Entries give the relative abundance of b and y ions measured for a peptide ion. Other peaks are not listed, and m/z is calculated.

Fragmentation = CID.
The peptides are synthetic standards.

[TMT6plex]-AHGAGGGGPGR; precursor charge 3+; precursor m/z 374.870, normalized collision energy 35
165.100 20 = y3^2 / 175.119 30 = y1 / 219.637 340 = b2^2 / 248.147 930 = b3^2 / 250.632 20 = y6^2 / 279.143 110 = y7^2 / 283.666 970 = b4^2 / 301.207 50 = b1 / 312.177 560 = b5^2 / 314.662 40 = y8^2
329.193 150 = y3 / 340.688 320 = b6^2 / 343.172 130 = y9^2 / 386.215 90 = y4 / 397.709 160 = b8^2 / 411.702 10 = y10^2 / 438.266 300 = b2 / 443.236 220 = y5 / 474.746 40 = b10^2 / 495.288 100 = b3
500.258 300 = y6 / 557.279 1000 = y7 / 566.325 50 = b4 / 628.316 80 = y8 / 685.338 70 = y9

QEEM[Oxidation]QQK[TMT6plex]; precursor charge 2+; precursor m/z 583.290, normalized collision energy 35
258.108 50 = b2 / 376.276 1000 = y1 / 387.151 60 = b3 / 390.218 190 = y4^2 / 454.739 180 = y5^2 / 504.334 460 = y2 / 519.260 90 = y6^2 / 534.186 190 = b4 / 632.393 270 = y3 / 662.245 70 = b5
779.428 90 = y4 / 790.304 60 = b6 / 908.471 110 = y5

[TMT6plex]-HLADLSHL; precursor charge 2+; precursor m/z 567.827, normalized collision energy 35
269.161 390 = y2 / 333.692 50 = b4^2 / 356.193 160 = y3 / 367.229 80 = b1 / 390.234 30 = b5^2 / 433.750 90 = b6^2 / 469.277 420 = y4 / 480.313 120 = b2 / 502.280 1000 = b7^2 / 551.350 160 = b3
584.304 40 = y5 / 655.341 60 = y6 / 666.377 890 = b4 / 768.425 70 = y7 / 779.461 450 = b5 / 866.493 960 = b6 / 1003.552 10 = b7

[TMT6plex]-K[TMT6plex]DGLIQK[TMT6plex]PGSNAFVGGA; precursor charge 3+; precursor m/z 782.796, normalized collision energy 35
303.166 26 = y4 / 351.731 369 = b2^2 / 380.242 26 = b3^2 / 436.784 53 = b4^2 / 493.326 79 = b5^2 / 557.355 211 = b6^2 / 587.428 26 = b1 / 702.455 132 = b2 / 722.347 211 = y8 / 735.984 1000 = b7^2
737.914 105 = y13^2 / 759.477 53 = b3 / 813.021 26 = b9^2 / 856.537 79 = b10^2 / 872.561 53 = b4 / 876.421 395 = y10 / 913.559 105 = b11^2 / 949.077 263 = b12^2 / 985.645 79 = b5 / 1022.612 816 = b13^2
1072.146 237 = b14^2 / 1113.703 53 = b6 / 1233.679 53 = y11 / 1361.737 26 = y12 / 1644.927 53 = y15

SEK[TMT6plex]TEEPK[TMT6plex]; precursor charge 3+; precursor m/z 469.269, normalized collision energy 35
188.642 31 = y1^2 / 217.082 72 = b2 / 237.168 536 = y2^2 / 287.674 41 = b3^2 / 301.689 103 = y3^2 / 338.197 93 = b4^2 / 366.210 31 = y4^2 / 376.276 505 = y1 / 402.719 443 = b5^2 / 416.734 82 = y5^2
473.328 1000 = y2 / 515.766 52 = b7^2 / 574.340 186 = b3 / 595.363 155 = y6^2 / 602.371 598 = y3 / 675.387 72 = b4 / 731.414 41 = y4 / 804.430 144 = b5 / 832.461 10 = y5 / 933.473 134 = b6